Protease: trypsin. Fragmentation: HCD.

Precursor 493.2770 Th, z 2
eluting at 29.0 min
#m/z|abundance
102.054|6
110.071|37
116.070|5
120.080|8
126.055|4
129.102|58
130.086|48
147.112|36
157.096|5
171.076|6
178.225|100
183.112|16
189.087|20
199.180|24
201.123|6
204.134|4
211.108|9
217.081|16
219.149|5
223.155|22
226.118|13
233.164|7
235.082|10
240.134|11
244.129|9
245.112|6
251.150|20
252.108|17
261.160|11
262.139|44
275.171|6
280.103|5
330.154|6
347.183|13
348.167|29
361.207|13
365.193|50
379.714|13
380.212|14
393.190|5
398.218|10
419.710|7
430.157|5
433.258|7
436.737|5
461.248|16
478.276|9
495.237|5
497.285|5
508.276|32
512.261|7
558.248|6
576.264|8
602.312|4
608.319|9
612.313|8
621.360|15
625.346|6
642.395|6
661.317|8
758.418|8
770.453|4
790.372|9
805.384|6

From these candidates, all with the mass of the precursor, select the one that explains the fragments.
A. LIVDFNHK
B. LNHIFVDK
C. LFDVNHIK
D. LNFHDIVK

LNHIFVDK, listed as B. A count of matched b and y ions gives 3 for A, 11 for B, 3 for C and 5 for D.

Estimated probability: 99%
Annotated peaks: y1-H2O (129.102) | b3 (365.193) | y1-NH3 (130.086) | y2 (262.139) | H immonium (110.071) | y1 (147.112) | y4 (508.276) | b3-NH3 (348.167) | internal HI-CO (223.155) | internal HI (251.150) | internal NH (252.108) | b4-NH3 (461.248) | y5 (621.360) | b3-H2O (347.183) | y6^2+ (379.714) | y3 (361.207) | internal IF (261.160) | internal HIF (398.218) | b2-NH3 (211.108) | b4 (478.276) | y2-H2O (244.129) | b5-NH3 (608.319) | y6 (758.418) | F immonium (120.080) | internal IF-CO (233.164) | internal NHIF (512.261) | b5 (625.346) | y2-NH3 (245.112) | y7^2+ (436.737) | internal HIFV (497.285)